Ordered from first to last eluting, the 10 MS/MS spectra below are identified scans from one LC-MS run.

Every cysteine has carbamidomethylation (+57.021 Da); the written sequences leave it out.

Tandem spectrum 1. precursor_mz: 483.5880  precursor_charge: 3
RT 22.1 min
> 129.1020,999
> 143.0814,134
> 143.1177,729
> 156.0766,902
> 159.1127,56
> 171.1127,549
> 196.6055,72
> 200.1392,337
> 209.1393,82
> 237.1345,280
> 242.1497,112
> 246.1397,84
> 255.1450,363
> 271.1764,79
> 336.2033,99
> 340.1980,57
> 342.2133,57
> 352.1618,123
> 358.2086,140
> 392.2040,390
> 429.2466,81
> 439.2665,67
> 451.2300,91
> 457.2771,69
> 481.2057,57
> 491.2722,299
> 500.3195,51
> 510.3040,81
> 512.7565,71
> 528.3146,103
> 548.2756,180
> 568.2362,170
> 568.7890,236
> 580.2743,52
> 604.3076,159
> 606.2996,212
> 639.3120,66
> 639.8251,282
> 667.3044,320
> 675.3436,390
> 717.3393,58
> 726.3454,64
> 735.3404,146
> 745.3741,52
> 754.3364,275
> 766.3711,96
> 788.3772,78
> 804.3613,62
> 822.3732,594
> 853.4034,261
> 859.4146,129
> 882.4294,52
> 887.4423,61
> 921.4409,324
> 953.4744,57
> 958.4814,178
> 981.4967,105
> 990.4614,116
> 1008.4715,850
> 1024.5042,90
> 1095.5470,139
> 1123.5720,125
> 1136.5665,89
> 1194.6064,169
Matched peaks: 156.08 (y1 +H) | 255.15 (y2 +V) | 392.20 (y3 +H) | 196.61 (y3++) | 491.27 (y4 +V) | 246.14 (y4++) | 606.30 (y5 +D) | 735.34 (y6 +E) | 822.37 (y7 +S) | 921.44 (y8 +V) | 1008.47 (y9 +S) | 1136.57 (y10 +K) | 568.79 (y10++) | 604.31 (y11++ +A) | 639.83 (y12++ +A) | 675.34 (y13++ +A) | 171.11 (b2 +VA) | 242.15 (b3 +A) | 528.31 (b6 +AKS) | 958.48 (b10) | 1194.61 (b12 +VH) | 237.13 (y2-H2O) | 804.36 (y7-H2O) | 990.46 (y9-H2O) | 510.30 (b6-H2O) | 143.12 (a2) | 500.32 (a6) | 143.08 (AA internal) | 200.14 (AK internal) | 271.18 (AAK internal) | 336.20 (VHV internal) | 342.21 (AAAK internal) | 352.16 (DVH internal) | 358.21 (AAKS internal) | 451.23 (DVHV internal) | 481.21 (EDVH internal)
ID: VAAAKSVSEDVHVH - very strong
Elemental formula: C62H101N19O21 | Calculated mass: 1447.7419 Da

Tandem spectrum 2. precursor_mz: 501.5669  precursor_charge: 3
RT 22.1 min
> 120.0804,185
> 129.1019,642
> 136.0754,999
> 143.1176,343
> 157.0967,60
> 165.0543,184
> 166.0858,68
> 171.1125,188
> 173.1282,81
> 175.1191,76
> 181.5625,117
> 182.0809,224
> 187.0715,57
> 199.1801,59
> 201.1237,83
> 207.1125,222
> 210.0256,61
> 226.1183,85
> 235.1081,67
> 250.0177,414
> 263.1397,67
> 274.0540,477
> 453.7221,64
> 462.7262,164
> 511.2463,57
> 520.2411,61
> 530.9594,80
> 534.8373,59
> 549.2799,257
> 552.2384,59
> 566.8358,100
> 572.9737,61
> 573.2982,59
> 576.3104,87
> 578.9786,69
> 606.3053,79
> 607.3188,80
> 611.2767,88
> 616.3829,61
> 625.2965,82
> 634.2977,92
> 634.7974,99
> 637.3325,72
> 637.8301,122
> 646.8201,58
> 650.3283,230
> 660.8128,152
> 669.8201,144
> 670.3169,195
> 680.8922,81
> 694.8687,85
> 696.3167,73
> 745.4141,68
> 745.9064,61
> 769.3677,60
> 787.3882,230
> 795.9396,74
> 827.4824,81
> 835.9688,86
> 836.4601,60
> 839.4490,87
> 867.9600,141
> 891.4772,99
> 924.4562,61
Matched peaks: 182.08 (y1 +Y) | 549.28 (y4 +PRN) | 650.33 (y5 +T) | 787.39 (y6 +H) | 924.46 (y7 +H) | 462.73 (y7++) | 520.24 (y8++ +D) | 634.30 (y10++ +DI) | 669.82 (y11++ +A) | 235.11 (b2 +YA) | 660.81 (b11++) | 769.37 (y6-H2O) | 453.72 (y7-H2O++) | 625.30 (y10-H2O++) | 207.11 (a2) | 136.08 (Y immonium) | 634.80 (y10++ iso1) | 670.32 (y11++ iso1)
ID: YADIDHHTPRNY isolated at M+1 - very strong
Elemental formula: C66H92N20O21 | Calculated mass: 1500.6746 Da

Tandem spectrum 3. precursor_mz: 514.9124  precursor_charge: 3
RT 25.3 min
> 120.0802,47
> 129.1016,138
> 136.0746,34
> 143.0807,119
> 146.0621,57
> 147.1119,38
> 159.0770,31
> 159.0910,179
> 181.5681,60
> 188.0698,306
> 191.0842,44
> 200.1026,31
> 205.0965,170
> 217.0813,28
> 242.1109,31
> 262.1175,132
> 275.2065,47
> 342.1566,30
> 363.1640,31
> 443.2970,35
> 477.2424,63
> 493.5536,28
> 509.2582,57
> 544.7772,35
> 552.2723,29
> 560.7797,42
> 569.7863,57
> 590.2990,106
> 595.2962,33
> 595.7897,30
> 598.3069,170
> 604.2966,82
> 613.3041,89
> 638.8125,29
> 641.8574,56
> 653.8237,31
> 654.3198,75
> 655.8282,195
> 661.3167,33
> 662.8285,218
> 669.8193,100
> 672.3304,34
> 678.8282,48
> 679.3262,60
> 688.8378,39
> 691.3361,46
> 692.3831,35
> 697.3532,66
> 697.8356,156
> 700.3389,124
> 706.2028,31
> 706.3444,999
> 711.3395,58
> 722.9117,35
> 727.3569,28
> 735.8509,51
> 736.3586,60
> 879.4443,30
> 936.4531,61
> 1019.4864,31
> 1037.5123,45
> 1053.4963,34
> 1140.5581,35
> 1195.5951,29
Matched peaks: 205.10 (y1 +W) | 342.16 (y2 +H) | 477.24 (y7++) | 598.31 (y9++ +LE) | 662.83 (y10++ +E) | 706.34 (y11++ +S) | 669.82 (b11++) | 936.45 (y7-NH3) | 653.82 (y10-H2O++) | 654.32 (y10-NH3++) | 697.84 (y11-NH3++) | 191.08 (a2) | 217.08 (SE internal) | 159.09 (W immonium)
ID: MSELENRRGQHW - very strong
Elemental formula: C64H99N23O20S | Calculated mass: 1541.7157 Da

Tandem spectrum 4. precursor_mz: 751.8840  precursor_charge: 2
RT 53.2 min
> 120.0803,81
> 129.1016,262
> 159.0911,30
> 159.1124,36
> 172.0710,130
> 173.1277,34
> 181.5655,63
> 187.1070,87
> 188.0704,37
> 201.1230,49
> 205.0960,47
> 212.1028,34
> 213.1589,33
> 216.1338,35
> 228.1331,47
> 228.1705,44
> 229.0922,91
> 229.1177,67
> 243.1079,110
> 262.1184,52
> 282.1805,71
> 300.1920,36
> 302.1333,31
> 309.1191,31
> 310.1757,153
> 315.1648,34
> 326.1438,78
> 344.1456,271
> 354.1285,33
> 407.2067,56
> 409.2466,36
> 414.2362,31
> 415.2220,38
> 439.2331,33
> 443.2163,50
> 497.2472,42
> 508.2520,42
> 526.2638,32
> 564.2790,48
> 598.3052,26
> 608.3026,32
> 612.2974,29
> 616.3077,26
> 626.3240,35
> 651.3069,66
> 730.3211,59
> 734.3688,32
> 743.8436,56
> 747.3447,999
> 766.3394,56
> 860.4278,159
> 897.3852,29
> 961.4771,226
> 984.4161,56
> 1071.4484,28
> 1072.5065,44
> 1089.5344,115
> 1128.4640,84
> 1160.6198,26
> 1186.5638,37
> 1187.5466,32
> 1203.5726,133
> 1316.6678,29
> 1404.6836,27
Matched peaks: 407.21 (y3 +RTM) | 747.34 (y6 +PNE) | 860.43 (y7 +I) | 961.48 (y8 +T) | 1089.53 (y9 +Q) | 1203.57 (y10 +N) | 1316.67 (y11 +I) | 187.11 (b2 +VS) | 300.19 (b3 +I) | 414.24 (b4 +N) | 730.32 (y6-NH3) | 1072.51 (y9-NH3) | 282.18 (b3-H2O) | 159.11 (a2) | 173.13 (SI-CO internal) | 201.12 (SI internal) | 212.10 (PN internal) | 228.13 (IN internal) | 243.11 (NQ internal) | 315.16 (SIN internal) | 497.25 (PNER internal)
ID: VSINQTIPNERTM - very strong
Elemental formula: C62H107N19O22S | Calculated mass: 1501.7559 Da

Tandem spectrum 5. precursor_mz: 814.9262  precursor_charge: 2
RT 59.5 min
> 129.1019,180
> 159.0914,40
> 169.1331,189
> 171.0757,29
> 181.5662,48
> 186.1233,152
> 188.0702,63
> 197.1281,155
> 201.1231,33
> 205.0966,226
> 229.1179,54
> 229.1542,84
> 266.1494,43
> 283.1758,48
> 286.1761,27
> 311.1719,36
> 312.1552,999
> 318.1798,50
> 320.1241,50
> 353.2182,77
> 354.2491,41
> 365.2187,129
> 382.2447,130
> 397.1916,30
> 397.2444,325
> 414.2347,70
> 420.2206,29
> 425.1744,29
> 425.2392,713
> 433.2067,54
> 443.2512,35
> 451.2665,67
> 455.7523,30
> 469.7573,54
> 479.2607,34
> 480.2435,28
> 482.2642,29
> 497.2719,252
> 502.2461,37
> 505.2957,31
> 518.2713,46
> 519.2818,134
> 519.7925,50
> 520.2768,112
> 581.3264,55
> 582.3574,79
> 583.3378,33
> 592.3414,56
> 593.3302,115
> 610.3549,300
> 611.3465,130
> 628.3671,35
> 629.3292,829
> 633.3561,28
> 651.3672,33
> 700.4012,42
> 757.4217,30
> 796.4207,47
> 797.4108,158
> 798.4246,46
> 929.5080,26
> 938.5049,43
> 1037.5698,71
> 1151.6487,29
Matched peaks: 205.10 (y1 +W) | 320.12 (y2 +D) | 420.22 (b8++) | 938.50 (b9 +V) | 469.76 (b9++) | 1037.57 (b10 +V) | 519.28 (b10++) | 611.35 (b12++ +IA) | 171.08 (b2-H2O) | 159.09 (W immonium)
ID: TSLKSHQGVVIASDW isolated at M+1 - strong
Elemental formula: C72H114N20O23 | Calculated mass: 1626.8366 Da

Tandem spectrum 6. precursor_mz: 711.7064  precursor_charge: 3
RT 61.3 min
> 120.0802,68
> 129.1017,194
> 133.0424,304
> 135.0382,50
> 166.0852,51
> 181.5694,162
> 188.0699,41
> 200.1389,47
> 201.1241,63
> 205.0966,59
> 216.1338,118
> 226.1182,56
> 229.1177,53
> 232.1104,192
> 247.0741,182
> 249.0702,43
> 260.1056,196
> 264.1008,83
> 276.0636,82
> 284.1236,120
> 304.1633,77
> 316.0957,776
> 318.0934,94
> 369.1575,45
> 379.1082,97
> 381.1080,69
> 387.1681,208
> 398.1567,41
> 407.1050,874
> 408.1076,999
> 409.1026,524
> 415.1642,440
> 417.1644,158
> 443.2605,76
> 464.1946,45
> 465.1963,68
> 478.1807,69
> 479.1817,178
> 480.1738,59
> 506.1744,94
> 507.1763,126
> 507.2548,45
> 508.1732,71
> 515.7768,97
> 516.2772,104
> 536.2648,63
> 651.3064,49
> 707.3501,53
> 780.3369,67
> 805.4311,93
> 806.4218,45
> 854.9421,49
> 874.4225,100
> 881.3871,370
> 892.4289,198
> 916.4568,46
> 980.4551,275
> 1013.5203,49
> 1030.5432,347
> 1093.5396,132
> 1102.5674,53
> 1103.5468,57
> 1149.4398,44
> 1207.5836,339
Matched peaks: 166.09 (y1 +F) | 805.43 (y8) | 1030.54 (y10 +PQ) | 515.78 (y10++) | 229.12 (b2 +EV) | 707.35 (b6) | 892.43 (b8 +NA) | 1102.57 (b10 +PI) | 916.46 (y9-NH3) | 1013.52 (y10-NH3) | 507.25 (y10-NH3++) | 874.42 (b8-H2O) | 854.94 (b17-NH3++) | 201.12 (a2) | 120.08 (F immonium) | 516.28 (y10++ iso1)
ID: EVVNQHNAPIPQGGRGAIQF isolated at M+1 - strong
Elemental formula: C93H146N30O28 | Calculated mass: 2131.0923 Da

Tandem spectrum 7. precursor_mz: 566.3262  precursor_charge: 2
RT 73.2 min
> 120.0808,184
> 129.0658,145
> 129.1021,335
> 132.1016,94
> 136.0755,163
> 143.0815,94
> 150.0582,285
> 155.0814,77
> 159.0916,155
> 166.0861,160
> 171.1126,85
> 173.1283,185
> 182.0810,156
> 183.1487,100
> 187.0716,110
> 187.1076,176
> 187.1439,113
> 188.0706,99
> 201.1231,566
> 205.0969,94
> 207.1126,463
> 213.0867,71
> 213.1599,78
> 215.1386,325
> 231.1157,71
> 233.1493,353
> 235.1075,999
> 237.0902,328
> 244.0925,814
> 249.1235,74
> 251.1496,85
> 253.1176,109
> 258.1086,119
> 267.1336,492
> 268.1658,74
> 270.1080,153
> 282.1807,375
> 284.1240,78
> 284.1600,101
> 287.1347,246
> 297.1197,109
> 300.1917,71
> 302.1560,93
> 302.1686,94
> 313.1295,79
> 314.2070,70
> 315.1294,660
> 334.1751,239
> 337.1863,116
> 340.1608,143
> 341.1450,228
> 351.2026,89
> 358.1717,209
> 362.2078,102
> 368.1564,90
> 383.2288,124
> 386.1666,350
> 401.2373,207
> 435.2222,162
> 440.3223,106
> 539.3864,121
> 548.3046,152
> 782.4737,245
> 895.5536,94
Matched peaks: 150.06 (y1 +M) | 237.09 (y2 +S) | 440.32 (b4) | 539.39 (b5 +V) | 782.47 (b7 +DQ) | 895.55 (b8 +L) | 383.23 (b7-NH3++)
ID: KVLVVDQLSM - strong
Elemental formula: C50H90N12O15S | Calculated mass: 1130.6369 Da

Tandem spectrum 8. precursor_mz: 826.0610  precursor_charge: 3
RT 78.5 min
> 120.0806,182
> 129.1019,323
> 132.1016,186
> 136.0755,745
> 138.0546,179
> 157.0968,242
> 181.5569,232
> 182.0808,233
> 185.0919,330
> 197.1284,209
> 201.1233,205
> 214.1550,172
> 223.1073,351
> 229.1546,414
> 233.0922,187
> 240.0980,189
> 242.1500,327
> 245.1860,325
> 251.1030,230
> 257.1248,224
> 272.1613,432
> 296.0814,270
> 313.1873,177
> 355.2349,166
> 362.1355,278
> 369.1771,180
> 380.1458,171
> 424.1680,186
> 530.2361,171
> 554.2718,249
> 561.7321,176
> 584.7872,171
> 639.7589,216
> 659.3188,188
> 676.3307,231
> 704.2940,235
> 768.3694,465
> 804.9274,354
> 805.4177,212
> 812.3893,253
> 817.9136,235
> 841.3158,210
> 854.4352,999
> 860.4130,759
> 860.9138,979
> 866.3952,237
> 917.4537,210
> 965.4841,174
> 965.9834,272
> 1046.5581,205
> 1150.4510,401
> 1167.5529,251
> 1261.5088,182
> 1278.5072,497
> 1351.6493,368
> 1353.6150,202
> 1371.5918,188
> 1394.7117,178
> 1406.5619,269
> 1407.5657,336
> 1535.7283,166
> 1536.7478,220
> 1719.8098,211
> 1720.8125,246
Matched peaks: 854.44 (y6) | 1167.55 (y9 +PTD) | 1351.65 (y11 +PS) | 676.33 (y11++) | 1535.73 (y13 +PS) | 768.37 (y13++) | 860.41 (y15++ +PS) | 965.48 (y17++ +PI) | 1719.81 (b18) | 369.18 (PSPS internal) | 120.08 (F immonium) | 860.91 (y15++ iso1) | 965.98 (y17++ iso1) | 1720.81 (b18 iso1)
ID: MGPSSSPIPSPSPSPTDPKRCFF - strong
Elemental formula: C109H166N28O34S2 | Calculated mass: 2475.1563 Da

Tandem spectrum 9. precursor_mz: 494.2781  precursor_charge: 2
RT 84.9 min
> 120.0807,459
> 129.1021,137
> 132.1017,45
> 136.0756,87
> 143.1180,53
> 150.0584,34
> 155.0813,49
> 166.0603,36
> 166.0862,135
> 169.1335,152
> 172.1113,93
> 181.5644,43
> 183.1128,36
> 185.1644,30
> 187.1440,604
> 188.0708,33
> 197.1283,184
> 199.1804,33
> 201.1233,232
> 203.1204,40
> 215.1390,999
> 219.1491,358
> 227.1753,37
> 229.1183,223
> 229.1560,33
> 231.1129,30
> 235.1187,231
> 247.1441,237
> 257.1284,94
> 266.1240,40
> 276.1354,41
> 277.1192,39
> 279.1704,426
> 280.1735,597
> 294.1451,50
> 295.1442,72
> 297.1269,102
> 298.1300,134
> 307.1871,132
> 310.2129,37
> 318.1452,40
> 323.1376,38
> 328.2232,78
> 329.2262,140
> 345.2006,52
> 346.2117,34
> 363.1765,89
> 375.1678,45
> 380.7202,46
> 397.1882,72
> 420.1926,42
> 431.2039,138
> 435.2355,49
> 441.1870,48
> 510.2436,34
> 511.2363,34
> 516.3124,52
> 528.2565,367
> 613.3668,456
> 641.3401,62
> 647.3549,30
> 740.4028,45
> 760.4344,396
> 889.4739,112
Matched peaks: 166.09 (y1 +F) | 294.15 (y2 +Q) | 431.20 (y3 +H) | 528.26 (y4 +P) | 641.34 (y5 +I) | 740.40 (y6 +V) | 247.14 (b2 +VF) | 346.21 (b3 +V) | 276.14 (y2-H2O) | 277.12 (y2-NH3) | 510.24 (y4-H2O) | 219.15 (a2) | 310.21 (VIP internal) | 363.18 (PHQ internal) | 120.08 (F immonium)
ID: VFVIPHQF isolated at M+1 - very strong
Elemental formula: C50H71N11O10 | Calculated mass: 985.5385 Da

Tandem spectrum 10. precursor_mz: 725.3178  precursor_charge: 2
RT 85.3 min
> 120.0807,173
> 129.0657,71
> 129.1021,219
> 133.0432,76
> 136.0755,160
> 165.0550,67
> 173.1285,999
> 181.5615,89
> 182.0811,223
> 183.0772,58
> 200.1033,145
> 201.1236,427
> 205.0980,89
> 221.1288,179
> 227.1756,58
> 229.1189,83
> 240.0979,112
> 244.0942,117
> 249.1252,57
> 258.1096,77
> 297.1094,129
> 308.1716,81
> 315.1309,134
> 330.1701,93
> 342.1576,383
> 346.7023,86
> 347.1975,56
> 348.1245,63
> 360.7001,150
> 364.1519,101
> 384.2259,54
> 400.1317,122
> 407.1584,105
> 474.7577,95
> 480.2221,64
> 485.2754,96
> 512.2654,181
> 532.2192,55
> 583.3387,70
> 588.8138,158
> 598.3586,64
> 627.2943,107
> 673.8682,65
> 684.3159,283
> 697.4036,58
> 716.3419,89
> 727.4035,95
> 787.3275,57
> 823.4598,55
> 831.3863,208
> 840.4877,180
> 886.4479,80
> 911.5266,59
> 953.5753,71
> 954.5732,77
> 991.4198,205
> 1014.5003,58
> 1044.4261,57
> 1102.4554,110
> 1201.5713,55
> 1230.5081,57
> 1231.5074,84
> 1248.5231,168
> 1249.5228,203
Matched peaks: 205.10 (y1 +W) | 342.16 (y2 +H) | 512.27 (y4 +GL) | 627.29 (y5 +D) | 684.32 (y6 +G) | 831.39 (y7 +F) | 991.42 (y8 +C) | 1248.52 (y10 +EQ) | 201.12 (b2 +TV) | 330.17 (b3 +E) | 1102.46 (y9-NH3) | 1230.51 (y10-H2O) | 1231.51 (y10-NH3) | 173.13 (a2) | 229.12 (VE internal) | 240.10 (EQ-H2O internal) | 258.11 (EQ internal) | 308.17 (GLH internal) | 120.08 (F immonium) | 133.04 (C(cam) immonium) | 1249.52 (y10 iso1)
ID: TVEQCFGDGLHW isolated at M+1 - very strong
Elemental formula: C64H89N17O20S | Calculated mass: 1447.6190 Da

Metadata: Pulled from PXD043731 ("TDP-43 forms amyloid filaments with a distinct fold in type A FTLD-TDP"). organism=Homo sapiens. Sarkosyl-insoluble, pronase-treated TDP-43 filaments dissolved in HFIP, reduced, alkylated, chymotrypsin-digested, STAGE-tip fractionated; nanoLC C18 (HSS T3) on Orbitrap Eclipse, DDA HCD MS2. Enzymatic digestion was performed using chymotrypsin. Measured on Orbitrap Eclipse (HCD).